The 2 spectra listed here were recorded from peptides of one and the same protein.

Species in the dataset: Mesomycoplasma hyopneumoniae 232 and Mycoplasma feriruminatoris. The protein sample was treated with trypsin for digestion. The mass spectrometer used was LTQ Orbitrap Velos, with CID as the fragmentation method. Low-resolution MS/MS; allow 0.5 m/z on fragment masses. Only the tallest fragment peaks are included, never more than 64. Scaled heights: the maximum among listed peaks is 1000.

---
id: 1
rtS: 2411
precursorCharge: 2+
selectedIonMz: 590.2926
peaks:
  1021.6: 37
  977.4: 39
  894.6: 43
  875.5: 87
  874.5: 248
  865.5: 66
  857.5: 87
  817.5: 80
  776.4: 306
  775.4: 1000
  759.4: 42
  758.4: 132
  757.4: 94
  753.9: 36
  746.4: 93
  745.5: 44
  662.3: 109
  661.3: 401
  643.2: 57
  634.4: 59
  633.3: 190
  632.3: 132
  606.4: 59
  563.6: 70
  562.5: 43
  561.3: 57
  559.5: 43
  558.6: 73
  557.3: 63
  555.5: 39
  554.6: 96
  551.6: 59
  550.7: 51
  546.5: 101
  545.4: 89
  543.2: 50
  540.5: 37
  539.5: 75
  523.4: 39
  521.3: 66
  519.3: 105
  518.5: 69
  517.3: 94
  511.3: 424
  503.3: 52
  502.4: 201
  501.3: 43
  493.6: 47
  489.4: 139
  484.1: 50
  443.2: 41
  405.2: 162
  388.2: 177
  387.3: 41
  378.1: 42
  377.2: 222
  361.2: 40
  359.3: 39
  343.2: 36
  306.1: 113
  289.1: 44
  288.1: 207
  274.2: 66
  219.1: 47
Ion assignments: y2 (274.2), b3-18 (288.1), b3 (306.1), a4 (377.2), b4-18 (387.3), y3 (388.2), b4 (405.2), b5-18 (501.3), y9-18^2 (502.4), y9^2 (511.3), y4 (517.3), b5 (519.3), y5-17 (557.3), b6 (606.4), y6-18 (643.2), y6 (661.3), y6 isotope (662.3), y7-18 (757.4), y7-17 (758.4), y7-17 isotope (759.4), y7 (775.4), y7 isotope (776.4), y8-17 (857.5), y8 (874.5), y8 isotope (875.5), y9 (1021.6)
Peptide call: ASFVNSGENVR, probability 99%

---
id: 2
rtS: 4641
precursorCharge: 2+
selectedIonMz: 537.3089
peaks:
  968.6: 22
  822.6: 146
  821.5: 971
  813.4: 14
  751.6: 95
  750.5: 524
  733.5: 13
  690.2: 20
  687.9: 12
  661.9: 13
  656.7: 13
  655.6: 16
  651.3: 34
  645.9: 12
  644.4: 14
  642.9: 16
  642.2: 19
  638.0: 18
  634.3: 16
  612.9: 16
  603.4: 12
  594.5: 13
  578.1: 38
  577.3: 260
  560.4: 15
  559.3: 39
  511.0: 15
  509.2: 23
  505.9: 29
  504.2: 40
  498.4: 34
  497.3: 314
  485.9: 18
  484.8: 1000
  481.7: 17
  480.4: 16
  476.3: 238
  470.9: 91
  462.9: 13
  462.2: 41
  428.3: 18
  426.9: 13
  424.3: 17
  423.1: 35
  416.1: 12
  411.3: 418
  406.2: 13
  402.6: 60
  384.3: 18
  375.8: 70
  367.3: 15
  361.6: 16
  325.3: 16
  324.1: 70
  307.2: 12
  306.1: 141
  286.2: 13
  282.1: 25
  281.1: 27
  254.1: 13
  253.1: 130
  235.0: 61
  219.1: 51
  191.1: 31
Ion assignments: y2-18 (235.0), y2 or b2-17 (253.1), y3-18 (306.1), y3 (324.1), b7^2 (375.8), b8^2 (411.3), y4 (423.1), y5-18 (462.2), b9-17^2 or b9-18^2 (476.3), b9^2 (484.8), b4 (497.3), b4 isotope (498.4), y6-18 (559.3), y6-18 isotope (560.4), y6 (577.3), y6 isotope (578.1), b6 (651.3), b7 (750.5), b7 isotope (751.6), b8 (821.5), b8 isotope (822.6), b9 (968.6)
Peptide call: RLNLPGVAFS, probability 99%

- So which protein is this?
  Pyruvate kinase (pyk, Q601E7, Mesomycoplasma hyopneumoniae).

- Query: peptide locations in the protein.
  RLNLPGVAFS (167-176), ASFVNSGENVR (201-211).

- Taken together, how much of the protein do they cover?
  Of 478 residues, they cover 21 (4%).